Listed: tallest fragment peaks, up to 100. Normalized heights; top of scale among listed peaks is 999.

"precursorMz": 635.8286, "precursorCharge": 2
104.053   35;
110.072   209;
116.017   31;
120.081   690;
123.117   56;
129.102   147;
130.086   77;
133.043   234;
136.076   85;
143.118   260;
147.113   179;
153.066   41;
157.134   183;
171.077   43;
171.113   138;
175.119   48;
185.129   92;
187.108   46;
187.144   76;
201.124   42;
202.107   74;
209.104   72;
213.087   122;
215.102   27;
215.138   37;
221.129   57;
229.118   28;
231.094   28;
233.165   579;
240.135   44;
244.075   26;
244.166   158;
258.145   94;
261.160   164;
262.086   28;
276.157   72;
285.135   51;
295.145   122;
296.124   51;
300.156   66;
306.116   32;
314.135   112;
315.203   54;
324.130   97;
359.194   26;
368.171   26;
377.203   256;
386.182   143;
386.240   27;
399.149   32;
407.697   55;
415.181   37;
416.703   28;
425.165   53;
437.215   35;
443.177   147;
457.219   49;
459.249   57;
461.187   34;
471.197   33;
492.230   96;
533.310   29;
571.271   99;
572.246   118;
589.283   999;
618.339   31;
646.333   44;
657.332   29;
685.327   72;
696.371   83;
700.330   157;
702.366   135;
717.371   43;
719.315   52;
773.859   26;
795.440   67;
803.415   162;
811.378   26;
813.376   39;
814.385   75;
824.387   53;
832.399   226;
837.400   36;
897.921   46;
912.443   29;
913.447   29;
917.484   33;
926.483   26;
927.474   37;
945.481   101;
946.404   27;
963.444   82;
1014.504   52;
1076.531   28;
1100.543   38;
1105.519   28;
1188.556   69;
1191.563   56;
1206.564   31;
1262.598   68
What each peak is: 147.113 y1 +K, 244.166 y2 +P, 315.203 y3 +A, 386.240 y4 +A, 533.310 y5 +F, 696.371 y6 +Y, 795.440 y7 +V, 926.483 y8 +M, 1100.543 y10 +SS, 171.113 b2 +GL, 258.145 b3 +S, 129.102 y1-H2O, 130.086 y1-NH3, 240.135 b3-H2O, 143.118 a2, 104.053 imm M, 120.081 imm F, 136.076 imm Y
Potential peptides:
1. GLSSMVYFAAPK	99%
Chemical formula: C59H91N13O16S
Calculated mass: 1269.6427 Da
Mass error: -0.1 ppm
Protein: Similar to Solute carrier family 25 (Mitochondrial carrier citrate transporter), member 1 (Esi_0166_0030, D7FMB0)
Organism: Ectocarpus siliculosus
Observed mass: 1269.643 Da
Residues whose order the peaks leave open: G1-L2
Likely co-fragmented peptide: LFTFHADIC(+57.02)TLPDTEK [z=3] - 261.160 b2, 276.157 y2, 377.203 y3, 492.230 y4, 589.283 y5, 646.333 b5, 702.366 y6, 717.371 b6, 803.415 y7, 832.399 b7, 945.481 b8, 963.444 y8, 1076.531 y9, 1105.519 b9, 1191.563 y10, 1206.564 b10, 1262.598 y11

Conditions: Source species: Ectocarpus siliculosus. Protein cleavage by trypsin. Acquired on Q Exactive HF-X with HCD.